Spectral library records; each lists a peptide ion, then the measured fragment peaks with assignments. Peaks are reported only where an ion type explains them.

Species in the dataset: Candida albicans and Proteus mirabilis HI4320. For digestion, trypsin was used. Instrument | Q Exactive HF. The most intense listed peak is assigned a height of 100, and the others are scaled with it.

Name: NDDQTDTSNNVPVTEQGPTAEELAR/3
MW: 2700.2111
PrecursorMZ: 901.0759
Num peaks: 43
169.134 58 internal VP-CO
175.119 26 y1
186.088 5 internal QG
197.129 39 internal VP
201.124 10 internal VT
202.082 12 a2
203.102 12 internal TE-CO
229.093 6 internal NN
230.077 25 b2
231.098 14 internal TE
246.157 9 y2
280.166 23 internal PVT-H2O
298.176 26 internal PVT
345.104 9 b3
359.157 8 internal TEQ
359.240 18 y3
415.194 6 internal SNNV
416.180 6 internal TEQG
427.219 13 internal PVTE
473.165 10 b4
488.286 18 y4
555.280 17 internal PVTEQ
556.196 6 b5-H2O
557.188 6 b5-NH3
574.205 7 b5
612.304 7 internal PVTEQG
617.330 18 y5
688.372 22 y6
689.242 7 b6
772.271 6 b7-H2O
789.411 13 y7
790.277 6 b7
886.464 64 y8
943.484 100 y9
1054.513 13 y10-NH3
1071.550 24 y10
1105.403 7 b10
1200.574 15 y11
1204.490 7 b11
1301.631 29 y12
1479.735 11 y14-H2O
1497.753 41 y14
1498.750 42 y14 M+1
Reliability: 0.99